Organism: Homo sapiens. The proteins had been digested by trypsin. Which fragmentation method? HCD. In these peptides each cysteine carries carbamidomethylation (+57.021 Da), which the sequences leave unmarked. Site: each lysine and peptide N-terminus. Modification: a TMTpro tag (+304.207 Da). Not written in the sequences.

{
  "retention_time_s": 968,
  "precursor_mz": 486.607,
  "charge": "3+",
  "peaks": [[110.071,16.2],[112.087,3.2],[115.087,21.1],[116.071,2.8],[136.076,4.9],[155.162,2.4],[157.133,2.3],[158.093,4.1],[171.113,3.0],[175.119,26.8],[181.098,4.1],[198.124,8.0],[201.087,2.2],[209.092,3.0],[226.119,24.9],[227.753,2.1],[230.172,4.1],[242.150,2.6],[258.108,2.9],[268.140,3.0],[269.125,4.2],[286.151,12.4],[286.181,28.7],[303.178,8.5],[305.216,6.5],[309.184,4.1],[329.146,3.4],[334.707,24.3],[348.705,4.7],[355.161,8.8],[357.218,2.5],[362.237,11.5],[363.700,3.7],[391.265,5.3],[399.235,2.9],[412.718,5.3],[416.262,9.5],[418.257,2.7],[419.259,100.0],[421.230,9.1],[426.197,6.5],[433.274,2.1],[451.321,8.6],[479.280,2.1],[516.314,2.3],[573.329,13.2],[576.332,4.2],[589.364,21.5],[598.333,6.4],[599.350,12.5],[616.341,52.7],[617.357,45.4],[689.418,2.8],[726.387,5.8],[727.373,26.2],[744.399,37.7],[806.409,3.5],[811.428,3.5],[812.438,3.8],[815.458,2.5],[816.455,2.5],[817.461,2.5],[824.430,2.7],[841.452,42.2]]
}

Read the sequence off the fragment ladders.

Precursor: m/z 486.607; charge: 3+; neutral mass: 1456.799 Da.

y fragments, read from the C-terminus, starting with one water and one proton (19.018):
y1 175.119: +156.101 = R
y2 303.178: +128.059 = Q
y3 416.262: +113.084 = L/I
y5 616.341: +200.079 = a gap consistent with A + E
y6 744.399: +128.058 = Q
y7 841.452: +97.053 = P
Subtracting the last y ion from MH+: 616.35 = a gap (residues unknown)

We read the b series from the N-terminus, starting from a proton (1.007):
b1 362.237: +361.230 = G with the terminal +304.21
b2 419.259: +57.022 = G
b3 516.314: +97.055 = P
b4 617.357: +101.043 = T

So far the sequence reads GGPTPQ[200.079 Da]LQR, with masses in place of the unread parts. L is written for L/I.

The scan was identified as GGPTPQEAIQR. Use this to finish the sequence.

EA weighs 200.080, for the gap of 200.079.
Its calculated mass is 1456.796 Da, and the precursor gives 1456.799.

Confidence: 99%
Ion assignments: y1 at 175.12; y2 at 303.18; y3 at 416.26; y5 at 616.34; y6 at 744.40; y7 at 841.45; y7(2+) at 421.23; b1 at 362.24; b2 at 419.26; b3 at 516.31; b4 at 617.36; y1-NH3 at 158.09; y2-NH3 at 286.15; y3-NH3 at 399.24; y5-H2O at 598.33; y6-H2O at 726.39; y6-NH3 at 727.37; y6-H2O(2+) at 363.70; y7-NH3 at 824.43; y7-NH3(2+) at 412.72; b4-H2O at 599.35; a2 at 391.27; a4 at 589.36; int. PQ-CO at 198.12; int. EA at 201.09; int. PQ at 226.12; int. IQ at 242.15; int. QE at 258.11; int. QEA at 329.15; int. PQE at 355.16; int. PQEA at 426.20; immonium R-NH3 at 112.09; whole tag at 305.22